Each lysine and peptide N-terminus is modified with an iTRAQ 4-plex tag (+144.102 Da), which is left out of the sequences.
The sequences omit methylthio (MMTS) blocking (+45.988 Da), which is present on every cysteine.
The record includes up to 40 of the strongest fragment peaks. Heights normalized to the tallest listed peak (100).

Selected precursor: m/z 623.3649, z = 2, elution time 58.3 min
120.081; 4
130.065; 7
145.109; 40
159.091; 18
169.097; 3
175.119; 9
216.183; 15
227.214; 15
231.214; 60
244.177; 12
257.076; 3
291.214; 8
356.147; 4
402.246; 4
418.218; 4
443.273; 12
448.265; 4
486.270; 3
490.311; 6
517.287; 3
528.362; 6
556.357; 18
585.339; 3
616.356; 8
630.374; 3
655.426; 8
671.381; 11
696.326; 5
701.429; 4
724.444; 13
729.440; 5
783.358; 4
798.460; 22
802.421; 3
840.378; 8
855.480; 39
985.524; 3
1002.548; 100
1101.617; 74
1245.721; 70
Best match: VFGPALVGWR (prob. 0.99)
Mods: only the fixed ones
Molecular formula: C58[13C]3H92N15[15N]O12
Monoisotopic mass: 1244.7152 Da
Error: +0.1 ppm
Share of listed intensity explained: 56%
Observed mass: 1244.715 Da
Order taken from the database: P4-A5, G8-W9
Explained peaks:
120.08  immonium F
145.11  tag ion
159.09  immonium W
175.12  y1
216.18  a1
244.18  b1
418.22  y3
448.27  b3
517.29  y4
616.36  b5
630.37  y5
729.44  b6
798.46  y7
855.48  y8
985.52  y9-NH3
1002.55  y9
1245.72  precursor

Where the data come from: The study covers Triticum aestivum and Triticum turgidum subsp. durum. Amylase/trypsin inhibitors (ATIs) were silenced in common wheat (Bobwhite, by RNAi) and durum wheat (Svevo, by CRISPR-Cas9 editing), and controls and silenced lines were compared by several LC-MS/MS quantitation approaches. In this iTRAQ dataset each durum or common wheat repetition combined the control cultivar (two channels) and one silenced line (two channels) in a 4-plex, fractionated into 12 high-pH fractions. Sample details: material: wholemeal flour (grain); extract: total extractable protein (50% 1-propanol, Tris-HCl, DTT), tryptic peptides; itraq mix: control cultivar (114, 116) and ATI-silenced line (115, 117). Digestion protease: trypsin. Acquired on Q Exactive HF.